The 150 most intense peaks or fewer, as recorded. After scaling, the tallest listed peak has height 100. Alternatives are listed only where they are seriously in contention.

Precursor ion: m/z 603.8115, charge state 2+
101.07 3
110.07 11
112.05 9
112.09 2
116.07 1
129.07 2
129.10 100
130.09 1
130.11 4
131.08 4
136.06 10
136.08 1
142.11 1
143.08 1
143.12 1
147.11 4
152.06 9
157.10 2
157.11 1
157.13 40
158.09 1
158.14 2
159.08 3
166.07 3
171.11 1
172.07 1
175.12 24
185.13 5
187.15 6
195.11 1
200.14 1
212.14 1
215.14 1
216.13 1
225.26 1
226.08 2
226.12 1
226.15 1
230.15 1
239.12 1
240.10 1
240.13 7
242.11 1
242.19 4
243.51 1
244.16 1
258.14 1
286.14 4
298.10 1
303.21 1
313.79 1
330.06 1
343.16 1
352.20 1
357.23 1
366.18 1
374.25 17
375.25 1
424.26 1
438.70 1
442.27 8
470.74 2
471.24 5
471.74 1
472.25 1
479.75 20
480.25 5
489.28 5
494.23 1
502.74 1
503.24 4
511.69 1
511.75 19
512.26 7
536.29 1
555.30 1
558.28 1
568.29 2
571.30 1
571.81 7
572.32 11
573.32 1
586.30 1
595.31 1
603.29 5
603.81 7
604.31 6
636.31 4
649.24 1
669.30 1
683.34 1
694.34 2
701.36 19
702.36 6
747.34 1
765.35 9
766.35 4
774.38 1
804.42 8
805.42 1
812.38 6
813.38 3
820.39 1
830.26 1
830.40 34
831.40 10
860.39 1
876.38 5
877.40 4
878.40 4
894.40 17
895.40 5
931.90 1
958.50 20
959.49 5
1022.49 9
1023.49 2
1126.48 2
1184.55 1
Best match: AIKEEM[Oxidation]DAKR
Chance of being right: 99%
Modifications: oxidation on M6
Chemical formula: C49H87N15O18S
Calculated monoisotopic mass: 1205.6074 Da
Bonds covered: 9 of 9
Protein's organism: Neurospora crassa
Observed mass: 1205.608 Da
Ions assigned:
m/z 157.13: a2
m/z 830.40: y7-CH4SO
m/z 175.12: y1
m/z 958.50: y8-CH4SO
m/z 479.75: y8-CH4SO++
m/z 701.36: y6-CH4SO
m/z 511.75: y8++
m/z 374.25: y3
m/z 894.40: y7
m/z 572.32: y5-CH4SO
m/z 831.40: y7-CH4SO M+1
m/z 765.35: y6
m/z 1022.49: y8
m/z 442.27: b4
m/z 512.26: y8++ M+1
m/z 571.81: prec-CH4SO++
m/z 603.81: prec++
m/z 702.36: y6-CH4SO M+1
m/z 604.31: prec++ M+1
m/z 480.25: y8-CH4SO++ M+1
m/z 895.40: y7 M+1
m/z 959.49: y8-CH4SO M+1
m/z 489.28: y4
m/z 185.13: b2
m/z 876.38: y7-H2O
m/z 636.31: y5
m/z 503.24: y8-NH3++
m/z 766.35: y6 M+1
m/z 112.09: imm. R-NH3
m/z 158.14: a2 M+1
m/z 568.29: y9++
m/z 1023.49: y8 M+1
m/z 747.34: y6-H2O
m/z 158.09: y1-NH3
m/z 303.21: y2
m/z 571.30: b5
m/z 573.32: y5-CH4SO M+1
m/z 424.26: b4-H2O
m/z 157.11: y1-H2O
m/z 375.25: y3 M+1
m/z 357.23: y3-NH3
m/z 438.70: y7-H2O++
m/z 502.74: y8-H2O++
m/z 472.25: y4-NH3

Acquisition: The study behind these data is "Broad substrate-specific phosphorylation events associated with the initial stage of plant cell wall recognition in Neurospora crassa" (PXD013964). The sample derives from Neurospora crassa. Conditions of this sample: strain: FGSC 2489; genotype: wild type; medium: Vogel's salts, pre-grown on 2% sucrose; treatment: cellobiose; dose: 0.5%; time: 2 minute. Cleaved with trypsin. Source instrument: Q Exactive.